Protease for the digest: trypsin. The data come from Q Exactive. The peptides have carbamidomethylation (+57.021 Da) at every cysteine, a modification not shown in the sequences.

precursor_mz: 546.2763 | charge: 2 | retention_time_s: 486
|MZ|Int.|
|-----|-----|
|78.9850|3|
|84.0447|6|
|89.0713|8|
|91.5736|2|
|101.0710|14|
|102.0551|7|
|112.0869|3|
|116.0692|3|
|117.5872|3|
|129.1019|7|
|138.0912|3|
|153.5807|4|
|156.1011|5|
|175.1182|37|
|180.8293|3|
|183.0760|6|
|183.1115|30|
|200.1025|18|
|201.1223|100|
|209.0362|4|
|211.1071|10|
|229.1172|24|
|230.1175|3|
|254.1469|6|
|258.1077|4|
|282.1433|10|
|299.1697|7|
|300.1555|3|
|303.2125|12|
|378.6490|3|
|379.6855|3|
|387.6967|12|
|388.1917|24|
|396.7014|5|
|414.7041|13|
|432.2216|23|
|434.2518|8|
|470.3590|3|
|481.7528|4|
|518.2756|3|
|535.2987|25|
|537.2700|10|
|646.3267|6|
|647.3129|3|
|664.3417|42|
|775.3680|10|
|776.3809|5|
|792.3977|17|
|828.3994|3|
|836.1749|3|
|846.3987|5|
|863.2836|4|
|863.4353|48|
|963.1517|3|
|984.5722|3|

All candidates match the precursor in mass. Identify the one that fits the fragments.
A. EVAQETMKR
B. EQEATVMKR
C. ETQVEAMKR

Option: A; peptide: EVAQETMKR.

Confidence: high, 99%
Annotated peaks:
immonium E-H2O: 84.0447
immonium Q: 101.0710
a1: 102.0551
immonium R-NH3: 112.0869
y1: 175.1182
AQ internal: 200.1025
a2: 201.1223
b2-H2O: 211.1071
b2: 229.1172
QE internal: 258.1077
b3-H2O: 282.1433
VAQ internal: 299.1697
b3: 300.1555
y2: 303.2125
y6-H2O(2+): 387.6967
y6-NH3(2+): 388.1917
y6(2+): 396.7014
y7(2+): 432.2216
y3: 434.2518
y8(2+): 481.7528
y4-NH3: 518.2756
y4: 535.2987
prec-H2O(2+): 537.2700
y5-H2O: 646.3267
y5-NH3: 647.3129
y5: 664.3417
y6-NH3: 775.3680
y6: 792.3977
y7: 863.4353